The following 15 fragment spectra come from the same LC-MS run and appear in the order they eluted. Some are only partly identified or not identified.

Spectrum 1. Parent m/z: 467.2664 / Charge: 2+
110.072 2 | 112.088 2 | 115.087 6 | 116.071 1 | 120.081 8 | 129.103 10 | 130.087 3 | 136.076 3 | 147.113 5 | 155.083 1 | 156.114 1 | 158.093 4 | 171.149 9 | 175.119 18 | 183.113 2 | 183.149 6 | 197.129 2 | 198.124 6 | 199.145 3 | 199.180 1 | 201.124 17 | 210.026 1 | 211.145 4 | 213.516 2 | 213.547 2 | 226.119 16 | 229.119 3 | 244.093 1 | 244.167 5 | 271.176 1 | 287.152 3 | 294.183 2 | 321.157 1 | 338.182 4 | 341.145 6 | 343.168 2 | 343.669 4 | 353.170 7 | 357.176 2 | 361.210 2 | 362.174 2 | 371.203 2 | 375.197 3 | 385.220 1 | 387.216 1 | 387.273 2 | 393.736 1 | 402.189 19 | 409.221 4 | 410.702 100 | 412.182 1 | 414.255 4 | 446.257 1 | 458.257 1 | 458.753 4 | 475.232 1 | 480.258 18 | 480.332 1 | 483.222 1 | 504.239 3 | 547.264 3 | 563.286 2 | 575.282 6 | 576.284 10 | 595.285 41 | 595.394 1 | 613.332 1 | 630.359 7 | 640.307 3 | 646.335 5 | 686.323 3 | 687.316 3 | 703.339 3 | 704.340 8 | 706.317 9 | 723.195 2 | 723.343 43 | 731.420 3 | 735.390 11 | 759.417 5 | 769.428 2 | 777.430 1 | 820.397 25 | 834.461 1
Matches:
1) FRNEVLR - favoured
Matched peaks:
- 112.088: imm R-NH3
- 120.081: imm F
- 158.093: y1-NH3
- 175.119: y1
- 271.176: y2-NH3
- 287.152: b2-NH3
- 371.203: b6-H2O(2+)
- 385.220: y6-NH3(2+)
- 387.273: y3
- 393.736: y6(2+)
- 458.753: precursor-NH3(2+)
- 547.264: b4
- 613.332: y5-NH3
- 630.359: y5
- 646.335: b5
- 731.420: a6
- 759.417: b6
- 769.428: y6-NH3

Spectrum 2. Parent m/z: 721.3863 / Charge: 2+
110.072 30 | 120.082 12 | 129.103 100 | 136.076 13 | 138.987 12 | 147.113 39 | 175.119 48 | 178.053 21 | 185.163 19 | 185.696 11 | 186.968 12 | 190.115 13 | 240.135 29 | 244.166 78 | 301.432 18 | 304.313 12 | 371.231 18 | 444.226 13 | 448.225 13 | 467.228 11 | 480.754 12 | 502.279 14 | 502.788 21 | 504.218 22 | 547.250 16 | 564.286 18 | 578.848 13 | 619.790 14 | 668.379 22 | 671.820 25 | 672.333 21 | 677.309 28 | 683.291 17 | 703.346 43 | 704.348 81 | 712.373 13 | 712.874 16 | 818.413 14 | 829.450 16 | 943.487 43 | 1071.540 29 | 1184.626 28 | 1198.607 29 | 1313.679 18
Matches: unassigned

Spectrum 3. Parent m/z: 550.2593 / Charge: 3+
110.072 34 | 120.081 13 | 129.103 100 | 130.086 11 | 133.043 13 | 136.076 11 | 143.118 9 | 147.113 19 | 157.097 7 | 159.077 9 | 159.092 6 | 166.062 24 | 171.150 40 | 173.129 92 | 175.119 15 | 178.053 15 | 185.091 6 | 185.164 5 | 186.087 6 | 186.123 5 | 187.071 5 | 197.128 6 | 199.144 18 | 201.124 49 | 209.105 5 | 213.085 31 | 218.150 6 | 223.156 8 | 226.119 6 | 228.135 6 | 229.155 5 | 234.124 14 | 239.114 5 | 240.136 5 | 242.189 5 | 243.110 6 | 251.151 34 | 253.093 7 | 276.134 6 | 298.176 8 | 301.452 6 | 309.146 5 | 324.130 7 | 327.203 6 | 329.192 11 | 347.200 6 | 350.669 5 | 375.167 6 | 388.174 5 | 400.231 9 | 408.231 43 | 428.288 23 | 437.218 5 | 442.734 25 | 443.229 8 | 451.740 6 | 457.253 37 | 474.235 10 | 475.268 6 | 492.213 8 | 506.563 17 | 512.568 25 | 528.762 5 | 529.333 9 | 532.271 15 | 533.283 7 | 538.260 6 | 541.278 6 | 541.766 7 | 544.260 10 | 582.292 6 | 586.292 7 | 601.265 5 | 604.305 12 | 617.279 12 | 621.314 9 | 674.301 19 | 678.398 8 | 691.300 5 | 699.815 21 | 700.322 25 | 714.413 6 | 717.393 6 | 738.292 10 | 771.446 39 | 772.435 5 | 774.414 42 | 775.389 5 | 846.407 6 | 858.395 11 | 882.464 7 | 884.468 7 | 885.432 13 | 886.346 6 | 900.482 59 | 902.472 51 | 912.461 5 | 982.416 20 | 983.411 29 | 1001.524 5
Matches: unknown
Part of the spectrum fits: VVQGLEQTAR, charge 2, m/z 550.81; its peaks: y1 175.119, b2 199.144, b3 327.203, y5 604.305, y6 717.393, y7 774.414, y8 902.472

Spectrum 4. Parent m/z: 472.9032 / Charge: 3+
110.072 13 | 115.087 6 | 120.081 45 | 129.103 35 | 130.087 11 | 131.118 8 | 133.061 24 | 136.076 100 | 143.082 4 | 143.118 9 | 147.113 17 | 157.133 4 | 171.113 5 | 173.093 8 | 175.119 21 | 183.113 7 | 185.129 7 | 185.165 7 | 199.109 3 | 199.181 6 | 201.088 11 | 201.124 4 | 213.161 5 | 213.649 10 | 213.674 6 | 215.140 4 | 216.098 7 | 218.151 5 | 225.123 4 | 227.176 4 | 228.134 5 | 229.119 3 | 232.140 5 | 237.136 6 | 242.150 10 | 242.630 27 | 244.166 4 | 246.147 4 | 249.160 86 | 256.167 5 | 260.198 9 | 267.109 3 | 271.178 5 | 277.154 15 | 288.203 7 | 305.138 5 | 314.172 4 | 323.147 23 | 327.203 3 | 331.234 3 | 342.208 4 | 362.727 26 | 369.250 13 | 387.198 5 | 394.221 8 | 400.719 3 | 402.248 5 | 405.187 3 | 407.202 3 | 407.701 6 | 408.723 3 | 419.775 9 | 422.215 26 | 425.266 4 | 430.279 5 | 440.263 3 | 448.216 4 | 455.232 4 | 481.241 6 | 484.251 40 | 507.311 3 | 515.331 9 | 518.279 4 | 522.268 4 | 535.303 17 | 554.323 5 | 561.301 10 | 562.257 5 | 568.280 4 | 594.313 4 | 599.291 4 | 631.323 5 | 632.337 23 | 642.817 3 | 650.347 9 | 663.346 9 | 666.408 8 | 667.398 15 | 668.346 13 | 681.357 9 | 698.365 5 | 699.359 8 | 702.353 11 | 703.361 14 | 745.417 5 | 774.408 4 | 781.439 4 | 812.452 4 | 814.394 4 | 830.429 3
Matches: unknown

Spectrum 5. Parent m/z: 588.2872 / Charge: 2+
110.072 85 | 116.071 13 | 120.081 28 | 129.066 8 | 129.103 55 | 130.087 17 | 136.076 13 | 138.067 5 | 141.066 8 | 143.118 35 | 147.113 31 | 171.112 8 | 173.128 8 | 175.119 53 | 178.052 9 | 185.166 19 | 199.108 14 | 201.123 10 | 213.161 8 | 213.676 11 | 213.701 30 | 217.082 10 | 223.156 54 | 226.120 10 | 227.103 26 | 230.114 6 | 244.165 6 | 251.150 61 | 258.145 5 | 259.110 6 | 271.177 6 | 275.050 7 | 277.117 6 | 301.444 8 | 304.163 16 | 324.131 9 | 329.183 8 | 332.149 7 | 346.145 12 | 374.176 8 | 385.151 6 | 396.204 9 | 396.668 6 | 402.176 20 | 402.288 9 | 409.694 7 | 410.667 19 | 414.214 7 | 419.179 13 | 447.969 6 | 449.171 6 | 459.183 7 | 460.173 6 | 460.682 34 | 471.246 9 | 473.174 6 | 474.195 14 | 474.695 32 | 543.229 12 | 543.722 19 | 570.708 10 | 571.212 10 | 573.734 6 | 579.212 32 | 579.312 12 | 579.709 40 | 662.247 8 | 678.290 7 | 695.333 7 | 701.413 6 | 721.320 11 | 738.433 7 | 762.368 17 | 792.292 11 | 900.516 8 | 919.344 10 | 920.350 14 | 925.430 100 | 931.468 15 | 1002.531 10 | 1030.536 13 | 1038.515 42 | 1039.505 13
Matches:
1) HLYSELEER - favoured
Matched peaks:
- 110.072: imm H
- 136.076: imm Y
- 175.119: y1
- 223.156: a2
- 251.150: b2
- 304.163: y2
- 396.204: b3-H2O
- 414.214: b3
- 762.368: y6
- 925.430: y7
- 1038.515: y8

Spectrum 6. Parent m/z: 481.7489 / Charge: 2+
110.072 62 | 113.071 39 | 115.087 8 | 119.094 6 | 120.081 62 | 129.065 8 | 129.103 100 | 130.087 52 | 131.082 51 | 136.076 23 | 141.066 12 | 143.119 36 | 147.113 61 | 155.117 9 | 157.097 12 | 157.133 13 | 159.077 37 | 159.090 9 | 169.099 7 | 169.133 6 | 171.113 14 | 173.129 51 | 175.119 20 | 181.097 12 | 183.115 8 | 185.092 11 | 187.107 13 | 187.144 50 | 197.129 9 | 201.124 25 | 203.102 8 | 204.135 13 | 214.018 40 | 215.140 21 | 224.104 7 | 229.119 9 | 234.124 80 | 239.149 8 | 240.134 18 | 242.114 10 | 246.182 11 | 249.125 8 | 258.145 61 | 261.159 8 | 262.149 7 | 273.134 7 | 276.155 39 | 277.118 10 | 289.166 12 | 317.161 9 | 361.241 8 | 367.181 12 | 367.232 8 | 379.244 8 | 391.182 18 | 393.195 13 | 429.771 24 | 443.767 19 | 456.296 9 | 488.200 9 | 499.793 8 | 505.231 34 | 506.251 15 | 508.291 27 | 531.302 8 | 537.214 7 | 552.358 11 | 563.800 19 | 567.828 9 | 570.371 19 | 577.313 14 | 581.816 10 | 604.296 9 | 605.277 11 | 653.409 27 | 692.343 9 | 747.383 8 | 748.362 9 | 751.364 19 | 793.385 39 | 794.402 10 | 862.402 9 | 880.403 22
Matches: unidentified

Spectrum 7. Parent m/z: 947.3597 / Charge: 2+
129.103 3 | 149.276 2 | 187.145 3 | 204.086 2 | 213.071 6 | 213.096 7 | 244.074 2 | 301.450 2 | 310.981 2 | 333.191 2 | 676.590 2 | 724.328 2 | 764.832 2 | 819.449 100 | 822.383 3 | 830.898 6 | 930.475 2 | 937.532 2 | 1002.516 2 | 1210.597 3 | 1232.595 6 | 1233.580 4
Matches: no reliable match

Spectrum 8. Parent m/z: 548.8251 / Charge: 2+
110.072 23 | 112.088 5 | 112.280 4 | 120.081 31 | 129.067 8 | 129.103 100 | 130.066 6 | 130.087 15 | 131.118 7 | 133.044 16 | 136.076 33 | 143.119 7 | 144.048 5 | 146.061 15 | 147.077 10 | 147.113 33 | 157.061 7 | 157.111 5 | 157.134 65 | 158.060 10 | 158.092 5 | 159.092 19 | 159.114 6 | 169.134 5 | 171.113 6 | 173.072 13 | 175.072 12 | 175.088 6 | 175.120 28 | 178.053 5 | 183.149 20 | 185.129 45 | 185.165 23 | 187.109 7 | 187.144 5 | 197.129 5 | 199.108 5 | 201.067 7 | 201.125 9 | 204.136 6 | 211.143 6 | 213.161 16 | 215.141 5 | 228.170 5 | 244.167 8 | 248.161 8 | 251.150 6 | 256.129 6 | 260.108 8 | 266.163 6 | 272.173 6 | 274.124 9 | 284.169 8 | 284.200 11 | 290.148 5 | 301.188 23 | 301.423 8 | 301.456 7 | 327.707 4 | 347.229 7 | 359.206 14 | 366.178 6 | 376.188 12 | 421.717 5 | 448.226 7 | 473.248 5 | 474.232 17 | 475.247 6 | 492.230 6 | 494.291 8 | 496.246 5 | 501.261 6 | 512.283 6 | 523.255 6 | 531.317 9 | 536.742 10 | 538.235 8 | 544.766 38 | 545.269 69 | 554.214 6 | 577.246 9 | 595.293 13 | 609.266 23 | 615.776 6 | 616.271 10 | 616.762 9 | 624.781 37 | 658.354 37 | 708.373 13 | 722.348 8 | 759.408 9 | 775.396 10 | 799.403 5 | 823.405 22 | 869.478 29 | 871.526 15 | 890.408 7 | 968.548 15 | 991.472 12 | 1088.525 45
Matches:
1) KVFEVFVTK - probable
Matched peaks:
- 120.081: imm F
- 129.103: y1-H2O
- 130.087: y1-NH3
- 147.113: y1
- 211.143: b2-NH3
- 228.170: b2
- 248.161: y2
- 347.229: y3
- 494.291: y4
- 869.478: y7
- 968.548: y8
Apparently also in the isolation window: AIVIC[+57.0215]PTDEDLKDR, charge 3, m/z 548.95; its peaks: y1 175.120, b2 185.129, b3 284.200, y2 290.148, y6 775.396, y8 991.472, y9 1088.525

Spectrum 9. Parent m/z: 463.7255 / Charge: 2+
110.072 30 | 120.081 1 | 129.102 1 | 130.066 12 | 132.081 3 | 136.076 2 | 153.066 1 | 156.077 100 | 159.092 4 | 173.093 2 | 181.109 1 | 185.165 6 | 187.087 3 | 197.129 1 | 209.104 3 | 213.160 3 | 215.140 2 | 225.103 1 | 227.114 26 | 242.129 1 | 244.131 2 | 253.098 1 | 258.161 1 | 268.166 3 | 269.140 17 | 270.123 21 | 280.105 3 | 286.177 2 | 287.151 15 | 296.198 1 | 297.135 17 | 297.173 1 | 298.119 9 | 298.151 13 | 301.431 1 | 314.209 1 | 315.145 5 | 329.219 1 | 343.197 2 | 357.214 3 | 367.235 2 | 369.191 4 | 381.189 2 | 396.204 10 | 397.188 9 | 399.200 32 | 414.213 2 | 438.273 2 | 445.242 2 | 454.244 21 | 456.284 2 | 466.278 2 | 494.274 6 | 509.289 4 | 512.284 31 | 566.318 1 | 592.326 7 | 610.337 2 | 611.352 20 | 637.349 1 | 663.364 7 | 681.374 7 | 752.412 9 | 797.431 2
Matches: not identified

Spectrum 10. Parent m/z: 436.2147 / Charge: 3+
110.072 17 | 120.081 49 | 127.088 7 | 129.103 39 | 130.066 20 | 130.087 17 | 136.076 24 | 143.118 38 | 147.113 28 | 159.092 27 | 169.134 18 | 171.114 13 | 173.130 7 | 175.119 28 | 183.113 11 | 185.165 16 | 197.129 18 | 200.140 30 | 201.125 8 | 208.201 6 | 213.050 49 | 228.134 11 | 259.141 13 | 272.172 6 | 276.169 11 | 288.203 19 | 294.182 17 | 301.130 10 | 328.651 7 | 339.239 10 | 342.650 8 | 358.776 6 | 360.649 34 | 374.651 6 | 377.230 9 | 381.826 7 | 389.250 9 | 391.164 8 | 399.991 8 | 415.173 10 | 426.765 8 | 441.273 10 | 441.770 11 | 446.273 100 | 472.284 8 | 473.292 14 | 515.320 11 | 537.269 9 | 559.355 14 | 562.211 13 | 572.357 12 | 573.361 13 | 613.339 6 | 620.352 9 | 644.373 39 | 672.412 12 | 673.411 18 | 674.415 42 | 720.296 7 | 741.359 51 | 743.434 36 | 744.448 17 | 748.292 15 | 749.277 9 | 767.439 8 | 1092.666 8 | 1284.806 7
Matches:
1) YHNM[+15.9949]WIGLTR - probable
Matched peaks:
- 110.072: imm H
- 136.076: imm Y
- 159.092: imm W
- 175.119: y1
- 259.141: y2-NH3
- 276.169: y2
- 301.130: b2
- 374.651: b5(2+)
- 389.250: y3
- 415.173: b3
- 446.273: y4
- 559.355: y5
- 562.211: b4
- 720.296: a5
- 748.292: b5

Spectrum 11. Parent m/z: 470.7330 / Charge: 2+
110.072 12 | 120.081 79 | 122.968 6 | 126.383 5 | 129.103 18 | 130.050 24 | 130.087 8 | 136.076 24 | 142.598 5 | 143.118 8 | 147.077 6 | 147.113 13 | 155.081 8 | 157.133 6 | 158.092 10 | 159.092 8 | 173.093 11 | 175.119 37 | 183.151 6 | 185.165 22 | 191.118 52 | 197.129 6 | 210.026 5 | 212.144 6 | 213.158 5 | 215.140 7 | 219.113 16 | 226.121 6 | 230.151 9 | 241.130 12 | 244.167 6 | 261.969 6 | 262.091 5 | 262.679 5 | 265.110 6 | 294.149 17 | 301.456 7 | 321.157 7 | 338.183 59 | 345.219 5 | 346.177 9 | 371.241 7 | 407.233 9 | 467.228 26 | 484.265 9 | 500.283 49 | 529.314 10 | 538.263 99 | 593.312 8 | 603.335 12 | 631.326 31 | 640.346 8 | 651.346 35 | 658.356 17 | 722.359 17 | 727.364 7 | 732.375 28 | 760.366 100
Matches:
1) AFEWIM[+15.9949]K - probable
Matched peaks:
- 120.081: imm F
- 129.103: y1-H2O
- 130.087: y1-NH3
- 147.113: y1
- 159.092: imm W
- 191.118: a2
- 219.113: b2
- 230.151: y2-CH4SO
- 294.149: y2
- 407.233: y3
- 529.314: y4-CH4SO
- 593.312: y4
- 658.356: y5-CH4SO
- 722.359: y5

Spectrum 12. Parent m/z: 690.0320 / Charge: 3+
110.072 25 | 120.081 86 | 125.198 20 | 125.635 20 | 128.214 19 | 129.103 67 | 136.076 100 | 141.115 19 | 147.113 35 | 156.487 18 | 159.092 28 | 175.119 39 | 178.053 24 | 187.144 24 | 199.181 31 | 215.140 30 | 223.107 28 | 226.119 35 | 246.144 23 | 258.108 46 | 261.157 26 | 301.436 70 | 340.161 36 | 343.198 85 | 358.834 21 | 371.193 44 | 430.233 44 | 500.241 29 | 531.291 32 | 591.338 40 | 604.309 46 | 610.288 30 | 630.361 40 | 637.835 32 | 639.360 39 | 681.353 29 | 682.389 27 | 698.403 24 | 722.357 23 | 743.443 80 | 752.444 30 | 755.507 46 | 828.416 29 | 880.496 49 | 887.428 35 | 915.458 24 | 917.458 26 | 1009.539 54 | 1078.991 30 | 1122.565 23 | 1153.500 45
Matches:
1) NKFDVPDAPQNVIVGNVNK - probable
Matched peaks:
- 120.081: imm F
- 129.103: y1-H2O
- 147.113: y1
- 226.119: b2-NH3
- 261.157: y2
- 340.161: internal PQN
- 343.198: y3-NH3
- 531.291: y5
- 591.338: y11(2+)
- 604.309: b5
- 630.361: y6
- 743.443: y7
- 887.428: b8

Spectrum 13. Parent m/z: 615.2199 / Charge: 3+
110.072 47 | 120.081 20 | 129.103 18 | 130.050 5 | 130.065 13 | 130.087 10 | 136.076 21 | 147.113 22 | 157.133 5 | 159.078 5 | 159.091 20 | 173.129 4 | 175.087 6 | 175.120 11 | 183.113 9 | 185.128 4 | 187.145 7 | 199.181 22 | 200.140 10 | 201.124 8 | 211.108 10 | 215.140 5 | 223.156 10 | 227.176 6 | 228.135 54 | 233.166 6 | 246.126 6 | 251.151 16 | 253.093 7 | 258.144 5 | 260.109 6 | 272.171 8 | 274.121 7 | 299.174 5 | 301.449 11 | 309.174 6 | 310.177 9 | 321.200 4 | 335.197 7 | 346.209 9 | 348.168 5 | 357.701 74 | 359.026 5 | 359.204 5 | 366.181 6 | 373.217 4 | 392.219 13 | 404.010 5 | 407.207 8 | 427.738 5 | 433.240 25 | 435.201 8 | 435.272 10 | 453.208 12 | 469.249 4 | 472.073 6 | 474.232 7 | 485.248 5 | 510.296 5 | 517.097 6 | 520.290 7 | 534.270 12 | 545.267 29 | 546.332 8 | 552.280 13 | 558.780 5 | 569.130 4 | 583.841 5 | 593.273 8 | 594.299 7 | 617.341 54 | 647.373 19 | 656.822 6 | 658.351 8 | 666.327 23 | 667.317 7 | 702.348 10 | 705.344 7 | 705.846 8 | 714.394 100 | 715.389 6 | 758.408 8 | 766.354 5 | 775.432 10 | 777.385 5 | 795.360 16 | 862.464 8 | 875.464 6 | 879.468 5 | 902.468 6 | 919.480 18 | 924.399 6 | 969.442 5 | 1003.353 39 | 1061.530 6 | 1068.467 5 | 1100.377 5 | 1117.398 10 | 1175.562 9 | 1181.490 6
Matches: no peptide assigned
Part of the spectrum fits: HDLSVNEEGSQTISAQK, charge 3, m/z 614.97; its peaks: y1 147.113, b2 253.093, y3 346.209, y4 433.240, b4 453.208, b5 552.280, y6 647.373, y7 775.432, b7 795.360, y8 862.464, y9 919.480

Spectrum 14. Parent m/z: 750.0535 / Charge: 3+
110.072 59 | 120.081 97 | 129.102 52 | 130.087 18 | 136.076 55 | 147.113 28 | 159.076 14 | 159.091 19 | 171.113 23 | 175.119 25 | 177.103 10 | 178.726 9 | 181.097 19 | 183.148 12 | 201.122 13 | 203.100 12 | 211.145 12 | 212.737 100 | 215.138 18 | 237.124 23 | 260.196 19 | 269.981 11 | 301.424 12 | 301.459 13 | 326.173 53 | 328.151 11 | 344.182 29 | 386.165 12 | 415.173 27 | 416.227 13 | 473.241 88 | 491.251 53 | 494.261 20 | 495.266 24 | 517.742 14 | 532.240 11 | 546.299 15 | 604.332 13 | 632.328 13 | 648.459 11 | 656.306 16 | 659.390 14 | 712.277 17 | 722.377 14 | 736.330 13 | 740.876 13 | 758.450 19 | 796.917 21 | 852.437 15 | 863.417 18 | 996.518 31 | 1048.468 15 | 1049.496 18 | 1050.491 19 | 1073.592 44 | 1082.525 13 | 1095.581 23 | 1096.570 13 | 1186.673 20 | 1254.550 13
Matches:
1) YNHLQPGDHLTDVVLNLSGR - probable
Matched peaks:
- 110.072: imm H
- 136.076: imm Y
- 175.119: y1
- 415.173: b3
- 546.299: y5
- 656.306: b5
- 659.390: y6
- 736.330: b6-NH3
- 758.450: y7
- 796.917: y15(2+)
- 852.437: y16-NH3(2+)
- 1073.592: y10
- 1186.673: y11

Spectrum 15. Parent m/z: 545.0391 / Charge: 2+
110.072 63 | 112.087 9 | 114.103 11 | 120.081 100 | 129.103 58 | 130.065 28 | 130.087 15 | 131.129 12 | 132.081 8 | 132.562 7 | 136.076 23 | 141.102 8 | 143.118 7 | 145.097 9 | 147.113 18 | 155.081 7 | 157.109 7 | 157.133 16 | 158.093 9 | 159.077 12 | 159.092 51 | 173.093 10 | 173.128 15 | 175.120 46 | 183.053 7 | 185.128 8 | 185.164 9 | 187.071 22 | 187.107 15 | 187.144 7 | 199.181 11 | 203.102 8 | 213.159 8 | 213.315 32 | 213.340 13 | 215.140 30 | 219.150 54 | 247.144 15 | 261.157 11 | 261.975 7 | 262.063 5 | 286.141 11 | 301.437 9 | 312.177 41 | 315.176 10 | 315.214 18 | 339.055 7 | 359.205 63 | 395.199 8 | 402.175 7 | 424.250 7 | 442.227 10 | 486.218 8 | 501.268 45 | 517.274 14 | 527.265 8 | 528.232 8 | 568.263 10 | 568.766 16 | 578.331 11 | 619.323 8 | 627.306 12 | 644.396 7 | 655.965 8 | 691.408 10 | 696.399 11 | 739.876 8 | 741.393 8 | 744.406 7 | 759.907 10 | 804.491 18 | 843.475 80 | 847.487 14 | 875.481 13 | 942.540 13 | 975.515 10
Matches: unassigned

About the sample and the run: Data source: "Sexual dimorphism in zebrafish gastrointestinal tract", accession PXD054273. Derived from Danio rerio. The sample: material: gastrointestinal tract. The protein sample was treated with trypsin for digestion. Instrument used: Q Exactive HF. Fragmentation used: HCD.